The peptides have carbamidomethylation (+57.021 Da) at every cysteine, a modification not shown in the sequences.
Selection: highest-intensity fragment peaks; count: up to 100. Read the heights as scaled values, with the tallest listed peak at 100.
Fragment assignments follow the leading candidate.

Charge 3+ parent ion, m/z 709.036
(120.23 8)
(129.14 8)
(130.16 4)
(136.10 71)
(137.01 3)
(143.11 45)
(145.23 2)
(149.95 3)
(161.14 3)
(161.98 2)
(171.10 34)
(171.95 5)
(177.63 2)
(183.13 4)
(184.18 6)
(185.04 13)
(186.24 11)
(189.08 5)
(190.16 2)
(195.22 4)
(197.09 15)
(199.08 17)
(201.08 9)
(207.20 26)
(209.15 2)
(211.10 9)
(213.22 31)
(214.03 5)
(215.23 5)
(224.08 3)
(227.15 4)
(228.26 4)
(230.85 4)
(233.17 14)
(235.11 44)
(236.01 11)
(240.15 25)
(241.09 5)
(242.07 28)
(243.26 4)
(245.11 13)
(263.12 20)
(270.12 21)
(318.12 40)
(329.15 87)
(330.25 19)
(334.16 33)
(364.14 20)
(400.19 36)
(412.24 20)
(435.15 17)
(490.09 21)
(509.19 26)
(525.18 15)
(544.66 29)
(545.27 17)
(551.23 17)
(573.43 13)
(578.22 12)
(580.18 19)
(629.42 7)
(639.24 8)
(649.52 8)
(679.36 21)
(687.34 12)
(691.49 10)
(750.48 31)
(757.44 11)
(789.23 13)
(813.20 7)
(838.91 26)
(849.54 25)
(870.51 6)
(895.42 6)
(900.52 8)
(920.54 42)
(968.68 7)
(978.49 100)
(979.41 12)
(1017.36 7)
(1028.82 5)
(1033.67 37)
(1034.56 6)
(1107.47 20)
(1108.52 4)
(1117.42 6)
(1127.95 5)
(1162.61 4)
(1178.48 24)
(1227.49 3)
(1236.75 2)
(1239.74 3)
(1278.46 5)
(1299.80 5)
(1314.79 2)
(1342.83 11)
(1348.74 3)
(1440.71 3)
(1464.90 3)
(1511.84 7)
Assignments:
  551.23 y4
  679.36 y5 +Q
  750.48 y6 +A
  849.54 y7 +V
  920.54 y8 +A
  1033.67 y9 +I
  838.91 y15++
  189.08 b2 +ST
  171.10 b2-H2O
  318.12 b3-H2O
  161.14 a2
  120.23 F immonium
  136.10 Y immonium
  1034.56 y9 13C
Top candidate: STFLVDEDGKIAVAQYNVR
Confidence: 0.99
Elemental formula: C94H149N25O31
Theoretical neutral mass: 2124.0851 Da
Bonds covered: 8 of 18
Protein: thioredoxin-dependent peroxiredoxin (MSMEG_4753, A0R1H3)
Neutral mass: 2124.086 Da
Order not shown by the fragments: S1-T2, F3-L4, V5-K10, Y16-R19

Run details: The sample derives from Mycolicibacterium smegmatis. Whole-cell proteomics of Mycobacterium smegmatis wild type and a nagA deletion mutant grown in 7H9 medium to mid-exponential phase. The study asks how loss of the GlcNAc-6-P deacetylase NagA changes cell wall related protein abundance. Conditions of this sample: material: whole cells; medium: Middlebrook 7H9; time: mid-exponential phase (OD600 0.8); genotype: wild type. Proteolysis: trypsin. Instrument for these spectra: Orbitrap Fusion. Fragment m/z values are accurate only to about 0.5.